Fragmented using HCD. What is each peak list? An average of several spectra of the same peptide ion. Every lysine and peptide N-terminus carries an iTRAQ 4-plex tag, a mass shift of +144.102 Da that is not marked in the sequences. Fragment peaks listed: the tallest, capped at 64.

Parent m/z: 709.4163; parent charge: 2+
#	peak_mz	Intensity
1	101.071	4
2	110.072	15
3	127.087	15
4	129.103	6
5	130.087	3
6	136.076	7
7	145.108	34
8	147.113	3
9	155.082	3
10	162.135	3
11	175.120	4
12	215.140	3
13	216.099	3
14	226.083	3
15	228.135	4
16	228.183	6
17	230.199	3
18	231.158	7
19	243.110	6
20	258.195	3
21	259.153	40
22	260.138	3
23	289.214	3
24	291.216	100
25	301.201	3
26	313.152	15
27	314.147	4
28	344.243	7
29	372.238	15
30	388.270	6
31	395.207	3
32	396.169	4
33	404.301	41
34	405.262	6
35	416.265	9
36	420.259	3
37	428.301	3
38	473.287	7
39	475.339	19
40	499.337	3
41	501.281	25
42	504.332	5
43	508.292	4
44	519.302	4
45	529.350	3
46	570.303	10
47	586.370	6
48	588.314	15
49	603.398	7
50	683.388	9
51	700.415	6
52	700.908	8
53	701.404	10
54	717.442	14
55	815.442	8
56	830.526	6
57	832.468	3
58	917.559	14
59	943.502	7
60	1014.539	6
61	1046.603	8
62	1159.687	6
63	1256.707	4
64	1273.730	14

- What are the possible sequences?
  NLESLNQAIK
ID confidence: almost certain

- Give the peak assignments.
  101.071  Q immonium
145.108  tag ion
228.135  int LN
231.158  a1
243.110  int NQ
259.153  b1
291.216  y1
314.147  int NQA
344.243  a2
372.238  b2
404.301  y2
473.287  a3
475.339  y3
501.281  b3
570.303  b4-H2O
586.370  y4-NH3
588.314  b4
603.398  y4
683.388  b5-H2O
700.415  prec-H2O 2+
700.908  prec-NH3 2+
701.404  b5
717.442  y5
815.442  b6
830.526  y6
917.559  y7
943.502  b7
1014.539  b8
1046.603  y8
1159.687  y9

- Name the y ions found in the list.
  y1, y2, y3, y4, y5, y6, y7, y8 and y9.

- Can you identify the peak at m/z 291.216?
  It is y1 at m/z 291.216: the last residue (K), charge 1+.